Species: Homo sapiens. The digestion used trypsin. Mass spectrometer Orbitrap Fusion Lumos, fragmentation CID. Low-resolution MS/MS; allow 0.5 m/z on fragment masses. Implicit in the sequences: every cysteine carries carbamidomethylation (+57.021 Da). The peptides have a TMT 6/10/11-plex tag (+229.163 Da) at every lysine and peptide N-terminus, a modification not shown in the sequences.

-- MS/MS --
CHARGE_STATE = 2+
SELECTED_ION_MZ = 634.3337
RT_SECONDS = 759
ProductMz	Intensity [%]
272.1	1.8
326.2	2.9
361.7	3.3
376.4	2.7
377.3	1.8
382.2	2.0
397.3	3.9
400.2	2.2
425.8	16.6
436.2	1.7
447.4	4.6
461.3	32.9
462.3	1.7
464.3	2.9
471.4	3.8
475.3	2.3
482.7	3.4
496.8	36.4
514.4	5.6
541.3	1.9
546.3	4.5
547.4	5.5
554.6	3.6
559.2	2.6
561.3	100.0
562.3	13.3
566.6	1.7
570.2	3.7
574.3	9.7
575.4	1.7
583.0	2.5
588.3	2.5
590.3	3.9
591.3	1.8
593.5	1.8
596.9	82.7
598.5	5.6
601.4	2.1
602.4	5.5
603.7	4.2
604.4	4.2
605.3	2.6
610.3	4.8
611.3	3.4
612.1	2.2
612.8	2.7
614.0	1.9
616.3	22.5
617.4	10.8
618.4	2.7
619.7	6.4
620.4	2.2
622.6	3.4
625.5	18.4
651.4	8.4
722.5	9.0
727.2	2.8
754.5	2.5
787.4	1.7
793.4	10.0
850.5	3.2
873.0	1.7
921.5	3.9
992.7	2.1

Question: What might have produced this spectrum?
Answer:
* QGVHAAGAAEAG: secure

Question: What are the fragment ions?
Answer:
475.3,y6
546.3,y7 +A
754.5,y9 +HA
514.4,b3 +QGV
651.4,b4 +H
722.5,b5 +A
793.4,b6 +A
850.5,b7 +G
425.8,b7++
921.5,b8 +A
461.3,b8++
992.7,b9 +A
496.8,b9++
561.3,b10++ +E
596.9,b11++ +A
400.2,y5-H2O
397.3,b2-H2O
625.5,precursor-H2O++

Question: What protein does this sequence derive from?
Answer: Zinc finger CCCH-type antiviral protein 1-like (ZC3HAV1L, Q96H79), residues 269 to 280.

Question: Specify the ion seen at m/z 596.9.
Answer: Identity of m/z 596.9: b11++ - the first 11 residues (QGVHAAGAAEA), charge 2+.

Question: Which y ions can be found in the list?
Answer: y6, y7 and y9.

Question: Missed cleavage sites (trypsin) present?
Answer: Zero missed sites.